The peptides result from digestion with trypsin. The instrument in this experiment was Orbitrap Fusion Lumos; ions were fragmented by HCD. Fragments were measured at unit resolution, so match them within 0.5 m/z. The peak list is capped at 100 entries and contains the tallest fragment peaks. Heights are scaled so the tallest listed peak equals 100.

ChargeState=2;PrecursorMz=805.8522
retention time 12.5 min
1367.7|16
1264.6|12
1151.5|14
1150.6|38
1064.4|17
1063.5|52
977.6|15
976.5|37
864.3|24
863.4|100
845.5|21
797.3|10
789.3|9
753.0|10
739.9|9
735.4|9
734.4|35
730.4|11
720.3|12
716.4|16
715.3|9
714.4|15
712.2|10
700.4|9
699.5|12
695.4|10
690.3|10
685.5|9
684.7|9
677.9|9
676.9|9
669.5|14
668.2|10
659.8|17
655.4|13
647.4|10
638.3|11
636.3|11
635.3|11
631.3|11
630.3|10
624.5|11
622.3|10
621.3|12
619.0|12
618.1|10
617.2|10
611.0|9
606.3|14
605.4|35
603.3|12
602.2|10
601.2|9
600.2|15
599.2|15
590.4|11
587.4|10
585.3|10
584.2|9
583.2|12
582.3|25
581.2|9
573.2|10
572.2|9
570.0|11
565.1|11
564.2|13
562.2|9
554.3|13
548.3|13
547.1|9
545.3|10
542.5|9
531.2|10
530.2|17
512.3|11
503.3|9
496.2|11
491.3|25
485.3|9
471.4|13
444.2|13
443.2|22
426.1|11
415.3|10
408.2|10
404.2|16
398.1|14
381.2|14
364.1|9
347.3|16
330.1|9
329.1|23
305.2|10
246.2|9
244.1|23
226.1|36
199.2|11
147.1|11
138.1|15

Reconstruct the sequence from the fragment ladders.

The neutral mass of the precursor (m/z 805.8522, 2+) is 1609.690 Da.

y series, C-terminal end first, starting from the mass of water plus a proton (19.018):
y1 147.1: +128.1 = K/Q
y2 246.2: +99.1 = V
y3 347.3: +101.1 = T
y4 404.2: +56.9 = G
y5 491.3: +87.1 = S
y6 605.4: +114.1 = N
y7 734.4: +129.0 = E
y8 863.4: +129.0 = E
y9 976.5: +113.1 = L/I
y10 1063.5: +87.0 = S
y11 1150.6: +87.1 = S
y12 1264.6: +114.0 = N
y13 1367.7: +103.1 = C
Mass difference, last y ion to MH+: 243.0 = a gap consistent with D + K/Q, or E + N, or G + W, or R + S

The b ions, taken from the N-terminus, build up from a proton (1.007):
b2 244.1: +243.1 = a gap consistent with D + K/Q, or E + N, or G + W, or R + S
b ion 548.3: +304.2 = a gap, left open
b ion 635.3: +87.0 = S

That gives [243.1 Da]CNSSLEENSGTV(K/Q); these steps do not settle the rest. L = Leu or Ile.

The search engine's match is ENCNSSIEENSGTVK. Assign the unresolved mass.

243.1 = EN (calculated 243.086)
Total: 1609.689 Da calculated, 1609.690 Da from the precursor.

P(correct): 98%
Explained peaks: 147.1 y1; 226.1 b2-18; 244.1 b2; 246.2 y2; 329.1 b3-18; 347.3 y3; 404.2 y4; 443.2 b4-18; 491.3 y5; 530.2 b5-18; 548.3 b5; 605.4 y6; 606.3 y6 iso1; 617.2 b6-18; 618.1 b6-17; 635.3 b6; 716.4 y7-18; 730.4 b7-18; 734.4 y7; 735.4 y7 iso1; 863.4 y8; 864.3 y8 iso1; 976.5 y9; 977.6 y9 iso1; 1063.5 y10; 1064.4 y10 iso1; 1150.6 y11; 1151.5 y11 iso1; 1264.6 y12; 1367.7 y13